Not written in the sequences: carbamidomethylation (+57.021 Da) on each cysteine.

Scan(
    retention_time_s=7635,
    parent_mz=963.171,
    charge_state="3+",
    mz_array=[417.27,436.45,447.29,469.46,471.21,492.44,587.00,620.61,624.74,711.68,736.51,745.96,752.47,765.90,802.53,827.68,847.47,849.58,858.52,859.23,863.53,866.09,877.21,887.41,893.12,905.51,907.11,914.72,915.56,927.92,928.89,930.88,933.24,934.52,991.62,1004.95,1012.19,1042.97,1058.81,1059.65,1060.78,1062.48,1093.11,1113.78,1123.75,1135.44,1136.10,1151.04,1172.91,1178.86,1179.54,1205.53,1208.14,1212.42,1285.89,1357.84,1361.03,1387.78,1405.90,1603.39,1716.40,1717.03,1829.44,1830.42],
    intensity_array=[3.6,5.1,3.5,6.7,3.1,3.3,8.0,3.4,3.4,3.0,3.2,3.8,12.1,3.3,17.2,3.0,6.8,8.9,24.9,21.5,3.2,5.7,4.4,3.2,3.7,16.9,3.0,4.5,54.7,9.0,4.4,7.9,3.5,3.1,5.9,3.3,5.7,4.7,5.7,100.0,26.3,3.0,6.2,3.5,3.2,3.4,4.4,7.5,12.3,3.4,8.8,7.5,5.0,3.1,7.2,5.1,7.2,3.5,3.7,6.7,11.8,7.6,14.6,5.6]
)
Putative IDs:
- ILELPFASGDLSM[+15.9949]LVLLPDEVSDLER	0.35
- another sequence or form	0.65
Fragment annotation: 1059.65 (y9), 1060.78 (y9 iso1), 858.52 (b16 2+), 1829.44 (b17), 1172.91 (y10), 752.47 (b14 2+), 1716.40 (b16), 849.58 (b16-H2O 2+), 587.00 (y10 2+), 1285.89 (y11), 847.47 (y7), 469.46 (b4), 1830.42 (b17 iso1), 417.27 (y3), 1135.44 (b21 2+), 1178.86 (b22 2+)

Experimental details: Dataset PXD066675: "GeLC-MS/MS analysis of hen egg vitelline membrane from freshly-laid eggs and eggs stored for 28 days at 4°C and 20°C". Sample species: Gallus gallus. The sample was digested using trypsin. The instrument was LTQ Orbitrap Velos. Low-resolution MS/MS; allow 0.5 m/z on fragment masses.